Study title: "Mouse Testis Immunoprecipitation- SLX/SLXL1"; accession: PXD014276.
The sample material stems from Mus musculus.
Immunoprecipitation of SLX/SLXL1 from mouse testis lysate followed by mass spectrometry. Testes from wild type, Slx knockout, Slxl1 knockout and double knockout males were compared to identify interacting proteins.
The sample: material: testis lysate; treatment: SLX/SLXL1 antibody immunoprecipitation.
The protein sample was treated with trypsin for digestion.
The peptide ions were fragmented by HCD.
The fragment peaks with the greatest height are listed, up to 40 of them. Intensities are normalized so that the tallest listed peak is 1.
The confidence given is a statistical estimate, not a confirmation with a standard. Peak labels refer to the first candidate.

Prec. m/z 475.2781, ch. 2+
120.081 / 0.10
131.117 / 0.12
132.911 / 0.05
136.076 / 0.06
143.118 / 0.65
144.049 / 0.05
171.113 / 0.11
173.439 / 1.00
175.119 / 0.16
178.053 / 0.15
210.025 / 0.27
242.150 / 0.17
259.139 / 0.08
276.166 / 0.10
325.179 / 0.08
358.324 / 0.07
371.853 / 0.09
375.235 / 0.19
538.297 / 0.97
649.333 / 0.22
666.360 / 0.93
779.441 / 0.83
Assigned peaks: {"y1 +R": 175.119, "y2 +T": 276.166, "y3 +V": 375.235, "y4 +Y": 538.297, "y5 +Q": 666.360, "y6 +L": 779.441, "b2 +GI": 171.113, "y2-NH3": 259.139, "y5-NH3": 649.333, "a2": 143.118, "internal-LQ": 242.150, "immonium Y": 136.076}
Interpretation: GILQYVTR
Chance of being right: 99%
PTMs: none; Explained intensity: 70%; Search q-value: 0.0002; Species: Mus musculus; Observed mass: 948.542 Da